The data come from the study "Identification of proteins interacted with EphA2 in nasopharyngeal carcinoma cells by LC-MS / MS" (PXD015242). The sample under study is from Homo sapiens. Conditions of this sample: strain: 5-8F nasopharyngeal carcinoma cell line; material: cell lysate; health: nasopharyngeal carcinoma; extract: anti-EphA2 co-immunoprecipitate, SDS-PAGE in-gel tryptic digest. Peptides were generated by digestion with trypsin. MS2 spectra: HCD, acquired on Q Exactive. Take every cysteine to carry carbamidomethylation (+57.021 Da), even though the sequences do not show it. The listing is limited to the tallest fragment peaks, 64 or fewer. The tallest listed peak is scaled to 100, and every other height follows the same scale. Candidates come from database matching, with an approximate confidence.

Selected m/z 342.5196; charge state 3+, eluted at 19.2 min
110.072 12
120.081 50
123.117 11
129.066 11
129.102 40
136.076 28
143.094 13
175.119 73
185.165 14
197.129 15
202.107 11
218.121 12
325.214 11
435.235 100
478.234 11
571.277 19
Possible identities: {"KSDFIPYR": "good, 90%"}
Modifications: none
Chemical formula: C48H72N12O13
Cleavages seen: 3 of 7
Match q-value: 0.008
Species: Homo sapiens
Residues whose order the peaks leave open: K1-F4, P6-Y7
Peak assignments: 175.119 [y1] | 435.235 [y3] | 218.121 [y3++] | 478.234 [b4] | 120.081 [imm(F)] | 136.076 [imm(Y)]